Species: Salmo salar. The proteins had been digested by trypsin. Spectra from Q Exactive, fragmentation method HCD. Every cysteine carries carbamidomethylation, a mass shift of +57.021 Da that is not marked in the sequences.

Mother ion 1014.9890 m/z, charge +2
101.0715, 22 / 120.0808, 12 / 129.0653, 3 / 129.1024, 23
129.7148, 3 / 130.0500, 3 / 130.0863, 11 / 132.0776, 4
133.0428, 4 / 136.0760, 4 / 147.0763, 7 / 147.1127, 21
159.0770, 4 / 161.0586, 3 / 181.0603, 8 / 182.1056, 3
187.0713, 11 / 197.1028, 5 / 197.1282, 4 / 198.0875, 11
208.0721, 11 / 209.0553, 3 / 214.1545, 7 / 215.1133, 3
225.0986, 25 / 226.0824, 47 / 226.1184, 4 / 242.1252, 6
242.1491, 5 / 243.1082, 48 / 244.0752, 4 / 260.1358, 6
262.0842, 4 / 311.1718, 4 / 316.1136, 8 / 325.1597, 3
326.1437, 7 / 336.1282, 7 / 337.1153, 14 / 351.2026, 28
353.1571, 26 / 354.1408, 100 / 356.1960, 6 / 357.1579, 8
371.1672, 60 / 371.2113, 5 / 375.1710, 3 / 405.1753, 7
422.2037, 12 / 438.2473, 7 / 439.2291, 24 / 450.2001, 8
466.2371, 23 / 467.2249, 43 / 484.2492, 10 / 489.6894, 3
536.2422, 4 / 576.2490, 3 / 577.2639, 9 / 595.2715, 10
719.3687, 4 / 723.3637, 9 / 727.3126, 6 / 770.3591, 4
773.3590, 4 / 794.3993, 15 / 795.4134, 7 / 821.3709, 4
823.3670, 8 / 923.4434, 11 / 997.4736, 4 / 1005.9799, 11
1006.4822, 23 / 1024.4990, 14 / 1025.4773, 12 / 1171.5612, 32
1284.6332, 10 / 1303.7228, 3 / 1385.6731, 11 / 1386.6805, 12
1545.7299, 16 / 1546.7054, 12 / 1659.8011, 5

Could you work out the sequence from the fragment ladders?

The precursor ion (m/z 1014.9890, charge 2+) has a neutral mass of 2027.963 Da.

y ions, from the C-terminus, starting at water plus a proton (19.018):
y1 147.1127: +128.0949 = K
y3 351.2026: +204.0899 = a gap, perhaps F + G
y4 466.2371: +115.0345 = D
y5 595.2715: +129.0344 = E
y6 723.3637: +128.0922 = K
y7 794.3993: +71.0356 = A
y8 923.4434: +129.0441 = E
y9 1024.4990: +101.0556 = T
y10 1171.5612: +147.0622 = F
y11 1284.6332: +113.0720 = L/I
y12 1385.6731: +101.0399 = T
Step from the last y ion to MH+: 643.30 = a gap (residues unknown)

With a proton (1.007) as the starting point, the b ladder from the N-terminus reads:
b2 243.1082: +242.1009 = a gap, perhaps N + Q
b3 371.1672: +128.0590 = Q
b4 484.2492: +113.0820 = L/I

Joining the ladders at b 484.2492 and y 1385.6731: 160.06 = C(+57.02)

Combined: (242.1009 Da)QLCTLFTEAKED(204.0899 Da)K. These steps give only the mass of each gap. I and L are not distinguished.

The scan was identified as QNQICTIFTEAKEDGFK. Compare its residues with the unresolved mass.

242.1009 Da is QN, whose residues add up to 242.102.
204.0899 Da is GF, whose residues add up to 204.090.
The whole peptide comes to 2027.962 Da, against 2027.963 measured.

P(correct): 0.99
Annotated peaks:
  147.11 y1
  351.20 y3
  466.24 y4
  595.27 y5
  723.36 y6
  794.40 y7
  923.44 y8
  1024.50 y9
  1171.56 y10
  1284.63 y11
  1385.67 y12
  1545.73 y13
  773.36 y13^2+
  243.11 b2
  371.17 b3
  484.25 b4
  129.10 y1-H2O
  130.09 y1-NH3
  577.26 y5-H2O
  225.10 b2-H2O
  226.08 b2-NH3
  353.16 b3-H2O
  354.14 b3-NH3
  467.22 b4-NH3
  727.31 b6-H2O
  1546.71 b13-NH3
  101.07 a1
  215.11 a2
  1005.98 prec-H2O^2+
  1006.48 prec-NH3^2+
  214.15 int. QI-CO
  242.15 int. QI
  244.08 int. CT-H2O
  262.08 int. CT
  357.16 int. ICT-H2O
  375.17 int. ICT
  120.08 F immonium
  133.04 C(cam) immonium
  1386.68 y12 13C